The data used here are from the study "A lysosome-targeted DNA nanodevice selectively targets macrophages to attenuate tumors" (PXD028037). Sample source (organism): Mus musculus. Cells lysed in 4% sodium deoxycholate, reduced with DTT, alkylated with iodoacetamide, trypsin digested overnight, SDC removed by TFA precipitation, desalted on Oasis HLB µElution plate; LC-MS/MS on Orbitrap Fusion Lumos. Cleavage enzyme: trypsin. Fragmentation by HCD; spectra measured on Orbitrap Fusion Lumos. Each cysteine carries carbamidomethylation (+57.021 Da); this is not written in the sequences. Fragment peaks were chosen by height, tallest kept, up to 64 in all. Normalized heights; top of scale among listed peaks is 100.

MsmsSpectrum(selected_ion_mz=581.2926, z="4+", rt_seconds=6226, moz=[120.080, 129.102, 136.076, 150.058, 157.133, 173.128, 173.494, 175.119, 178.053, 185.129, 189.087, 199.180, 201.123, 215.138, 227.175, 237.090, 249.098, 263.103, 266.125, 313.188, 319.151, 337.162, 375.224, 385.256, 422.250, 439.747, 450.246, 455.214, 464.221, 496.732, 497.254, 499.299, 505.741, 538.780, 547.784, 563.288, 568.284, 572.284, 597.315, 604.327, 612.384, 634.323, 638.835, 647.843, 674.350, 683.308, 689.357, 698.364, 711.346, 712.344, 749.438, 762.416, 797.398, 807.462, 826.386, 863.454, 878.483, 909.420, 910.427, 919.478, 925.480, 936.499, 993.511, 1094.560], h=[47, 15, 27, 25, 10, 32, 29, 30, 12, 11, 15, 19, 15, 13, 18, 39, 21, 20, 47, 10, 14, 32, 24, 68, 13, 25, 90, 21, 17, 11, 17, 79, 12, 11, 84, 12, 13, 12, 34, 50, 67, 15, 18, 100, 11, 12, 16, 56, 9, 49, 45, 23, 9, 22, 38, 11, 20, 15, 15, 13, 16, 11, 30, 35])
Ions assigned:
y1 +R	175.119
y3 +PI	385.256
y4 +N	499.299
y5 +L	612.384
y6 +H	749.438
y6++	375.224
y7 +E	878.483
y7++	439.747
y8 +D	993.511
y9 +T	1094.560
y9++	547.784
y10++ +L	604.327
y11++ +S	647.843
y12++ +T	698.364
y17++++	497.254
b2 +HQ	266.125
b3 +A	337.162
b4 +I	450.246
b5 +F	597.315
b6 +D	712.344
b7 +N	826.386
b8++ +T	464.221
y9-H2O++	538.780
y11-H2O++	638.835
y12-H2O++	689.357
y14-NH3++	797.398
b2-NH3	249.098
b3-H2O	319.151
b8-H2O	909.420
b8-H2O++	455.214
b9-H2O++	505.741
a4	422.250
int. AI-CO	157.133
int. SL-CO	173.128
int. AI	185.129
int. TS	189.087
int. SL	201.123
int. LT	215.138
int. FD	263.103
int. QAI	313.188
imm(F)	120.080
b8-H2O isotope	910.427
Candidates, best first:
  HQAIFDNTTSLTDEHLNPIR (almost certain, 99%)
Modifications: none; Matched intensity: 79%; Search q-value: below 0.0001; Protein: Receptor-interacting serine/threonine-protein kinase 1 (Ripk1, Q60855); Location: 557-576; Organism: Mus musculus; Measured neutral mass: 2321.141 Da; Stretches of unproven order: H1-Q2, P18-I19